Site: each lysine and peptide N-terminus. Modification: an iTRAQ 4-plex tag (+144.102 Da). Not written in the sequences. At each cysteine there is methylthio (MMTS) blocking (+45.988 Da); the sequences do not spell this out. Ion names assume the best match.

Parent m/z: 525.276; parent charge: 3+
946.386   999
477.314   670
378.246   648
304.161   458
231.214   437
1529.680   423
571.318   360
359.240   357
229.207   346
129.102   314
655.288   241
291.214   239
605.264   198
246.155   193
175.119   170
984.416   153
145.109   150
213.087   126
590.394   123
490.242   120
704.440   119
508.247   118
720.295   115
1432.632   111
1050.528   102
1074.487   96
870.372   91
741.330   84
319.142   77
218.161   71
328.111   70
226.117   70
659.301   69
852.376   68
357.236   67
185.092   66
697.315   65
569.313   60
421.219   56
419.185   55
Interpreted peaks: 145.109 is cleaved tag, 291.214 is y1, 378.246 is y2, 421.219 is b2, 477.314 is y3, 490.242 is b3-H2O, 508.247 is b3, 590.394 is y4, 655.288 is b4, 704.440 is y5, 852.376 is b6-H2O, 870.372 is b6, 984.416 is b7
Plausible peptides:
1. FESM(+15.99)SQNIVSK, 0.99
PTMs: oxidation on M4 | Calculated mass: 1572.8061 Da | Matched intensity: 33% | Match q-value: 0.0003

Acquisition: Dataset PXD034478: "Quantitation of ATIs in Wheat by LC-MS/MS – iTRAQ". Species in the dataset: Triticum aestivum and Triticum turgidum subsp. durum. Sample details: material: wholemeal flour (grain); extract: total extractable protein (50% 1-propanol, Tris-HCl, DTT), tryptic peptides; itraq mix: control cultivar (114, 116) and ATI-silenced line (115, 117). Cleaved with trypsin. Acquisition was done on Q Exactive HF.